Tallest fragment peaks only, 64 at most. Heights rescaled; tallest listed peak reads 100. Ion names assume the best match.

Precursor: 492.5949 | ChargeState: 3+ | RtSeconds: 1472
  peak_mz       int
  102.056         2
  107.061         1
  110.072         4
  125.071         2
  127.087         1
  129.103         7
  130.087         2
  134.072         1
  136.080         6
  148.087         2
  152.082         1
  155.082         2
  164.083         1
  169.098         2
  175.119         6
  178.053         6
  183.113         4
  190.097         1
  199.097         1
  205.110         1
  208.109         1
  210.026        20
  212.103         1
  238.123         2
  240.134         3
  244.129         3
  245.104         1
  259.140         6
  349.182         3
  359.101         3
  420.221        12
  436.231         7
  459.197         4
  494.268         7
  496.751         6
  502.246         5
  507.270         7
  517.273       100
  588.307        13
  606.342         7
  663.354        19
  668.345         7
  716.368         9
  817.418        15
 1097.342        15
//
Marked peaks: y1 175.119; y3 349.182; y4 420.221; y5 517.273; y5 2+ 259.140; y6 588.307; y8 716.368; b5 436.231; b6 507.270; b7 606.342; b8 663.354; b10 817.418; b2-H2O 125.071; int GP-CO 127.087; int GP 155.082; int AP 169.098; int GPG 212.103; int AAP 240.134; immonium H 110.072
Interpretation: AAGHVAVGPGAAPASSR
Reliability: 99%
PTMs: none; Elemental formula: C62H102N22O20; Monoisotopic mass: 1474.7641 Da; Matched intensity: 66%; Cleavages seen: 11 of 16; Protein's organism: Chlamydomonas reinhardtii; Measured neutral mass: 1474.763 Da

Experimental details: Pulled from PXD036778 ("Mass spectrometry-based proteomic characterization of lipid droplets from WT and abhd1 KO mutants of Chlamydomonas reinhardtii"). Source species: Chlamydomonas reinhardtii. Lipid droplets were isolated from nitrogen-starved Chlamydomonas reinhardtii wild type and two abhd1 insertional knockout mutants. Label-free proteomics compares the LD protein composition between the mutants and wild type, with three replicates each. Conditions of this sample: material: isolated lipid droplets; treatment: nitrogen starvation; genotype: wild type. Protein digestion was performed with trypsin. Instrument of acquisition: Q Exactive HF.